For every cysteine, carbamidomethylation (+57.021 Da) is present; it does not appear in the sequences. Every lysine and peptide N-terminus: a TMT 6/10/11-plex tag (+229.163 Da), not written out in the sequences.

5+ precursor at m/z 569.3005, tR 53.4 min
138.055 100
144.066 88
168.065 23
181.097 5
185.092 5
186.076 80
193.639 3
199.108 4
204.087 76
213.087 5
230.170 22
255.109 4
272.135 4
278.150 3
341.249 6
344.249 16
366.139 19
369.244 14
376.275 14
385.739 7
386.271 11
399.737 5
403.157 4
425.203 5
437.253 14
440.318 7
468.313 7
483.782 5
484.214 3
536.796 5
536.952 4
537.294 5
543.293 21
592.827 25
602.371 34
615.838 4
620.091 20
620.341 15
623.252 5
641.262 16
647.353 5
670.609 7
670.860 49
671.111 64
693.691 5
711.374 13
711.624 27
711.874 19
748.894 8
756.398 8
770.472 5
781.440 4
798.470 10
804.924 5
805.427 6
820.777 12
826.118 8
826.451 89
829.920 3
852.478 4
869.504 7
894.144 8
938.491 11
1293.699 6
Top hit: RVPSEAPPTEVPDRDPEK with O-linked sugar of composition HexNAc1Hex1 (+365.132 Da) (unlocalised), 90%
Assigned peaks: 138.055 HexNAc fragment, 144.066 HexNAc fragment, 168.065 HexNAc-2H2O, 181.097 internal PT-H2O, 185.092 internal PS, 186.076 HexNAc-H2O, 193.639 b(1)++, 199.108 internal PT, 204.087 HexNAc, 213.087 internal PD, 230.170 cleaved tag, 272.135 internal DR, 366.139 HexHexNAc, 376.275 y(1), 386.271 b(1), 399.737 b(5)++, 425.203 internal PPTE, 437.253 y(5)++, 468.313 b(2)-NH3, 483.782 b(7)++, 484.214 internal PDRD, 536.952 y(12)+++, 543.293 y(7)++, 592.827 y(8)++, 602.371 y(3), 620.091 Y0++++, 620.341 Y0++++ isotope, 647.353 b(10)++, 670.860 Y1++++, 671.111 Y1++++ isotope, 711.374 p++++, 711.624 p++++ isotope, 711.874 p++++ 2nd isotope, 756.398 y(11)++, 770.472 a(5), 781.440 b(5)-NH3, 798.470 b(5), 804.924 y(12)++, 805.427 y(12)++ isotope, 826.451 Y0+++, 852.478 b(6)-NH3, 869.504 b(6), 894.144 Y1+++, 938.491 b(15)++, 1293.699 b(10)

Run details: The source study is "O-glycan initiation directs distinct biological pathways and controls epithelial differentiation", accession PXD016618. The biological material was derived from Homo sapiens. Recorded for this sample: run type: fraction series; strain: HaCaT; material: keratinocyte cell line; extract: Jacalin lectin enriched desialylated O-glycopeptides; method: TMT10plex, Orbitrap Fusion, HCD/ETD; mixed conditions: wild type, GALNT1 knockout, GALNT2 knockout, GALNT3 knockout (three clones each); fraction: high pH fraction 2. Protein digestion was performed with trypsin.